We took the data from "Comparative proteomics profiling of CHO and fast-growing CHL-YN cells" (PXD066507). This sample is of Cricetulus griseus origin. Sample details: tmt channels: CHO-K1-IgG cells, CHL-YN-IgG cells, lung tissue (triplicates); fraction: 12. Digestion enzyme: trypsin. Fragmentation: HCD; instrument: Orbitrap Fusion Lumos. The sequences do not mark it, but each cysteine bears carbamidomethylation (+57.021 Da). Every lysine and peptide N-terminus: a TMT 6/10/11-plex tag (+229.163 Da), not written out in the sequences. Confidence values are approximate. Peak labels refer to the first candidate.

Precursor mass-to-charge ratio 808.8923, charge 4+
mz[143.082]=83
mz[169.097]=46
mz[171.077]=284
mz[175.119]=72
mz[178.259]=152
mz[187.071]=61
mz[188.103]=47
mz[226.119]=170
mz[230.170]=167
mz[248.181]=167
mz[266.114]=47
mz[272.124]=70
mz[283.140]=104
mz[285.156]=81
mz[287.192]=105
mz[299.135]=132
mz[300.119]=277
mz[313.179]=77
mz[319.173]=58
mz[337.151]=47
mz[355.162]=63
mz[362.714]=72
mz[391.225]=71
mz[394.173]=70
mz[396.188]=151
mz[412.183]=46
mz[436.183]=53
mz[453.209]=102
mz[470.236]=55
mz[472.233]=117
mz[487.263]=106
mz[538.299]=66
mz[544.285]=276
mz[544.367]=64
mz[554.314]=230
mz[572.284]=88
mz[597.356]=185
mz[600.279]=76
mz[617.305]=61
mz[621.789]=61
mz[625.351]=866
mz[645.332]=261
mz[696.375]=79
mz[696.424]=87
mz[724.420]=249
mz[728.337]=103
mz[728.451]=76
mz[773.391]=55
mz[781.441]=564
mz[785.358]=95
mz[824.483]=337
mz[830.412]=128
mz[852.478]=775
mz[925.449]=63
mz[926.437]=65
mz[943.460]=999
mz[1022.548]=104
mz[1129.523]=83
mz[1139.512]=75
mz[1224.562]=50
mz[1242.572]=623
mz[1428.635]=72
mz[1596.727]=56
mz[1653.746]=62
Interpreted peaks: 175.119: y1, 319.173: y3, 487.263: y5, 544.285: y6, 645.332: y7, 773.391: y8, 830.412: y9, 943.460: y10, 472.233: y10 2+, 1129.523: y12, 1242.572: y13, 621.789: y13 2+, 1428.635: y15, 1596.727: y17, 1653.746: y18, 287.192: b1, 554.314: b4, 625.351: b5, 724.420: b6, 781.441: b7, 852.478: b8, 1022.548: b10, 470.236: y5-NH3, 925.449: y10-H2O, 926.437: y10-NH3, 1224.562: y13-H2O, 597.356: a5, 696.424: a6, 824.483: a8, 143.082: P(+15.99)G-CO internal, 169.097: PA internal, 171.077: P(+15.99)G internal, 187.071: GE internal, 226.119: PQ internal, 283.140: GPQ internal, 285.156: GAVG internal, 299.135: P(+15.99)GQ internal, 300.119: GEP(+15.99) internal, 355.162: PAGE internal, 396.188: P(+15.99)GPQ internal, 453.209: P(+15.99)GPQG internal, 600.279: P(+15.99)GPQGF internal, 230.170: tag ion
Match: GPP(+15.99)GAVGAP(+15.99)GPQGFQGPAGEP(+15.99)GEP(+15.99)GQTGPAGSR (70%) or something else (30%)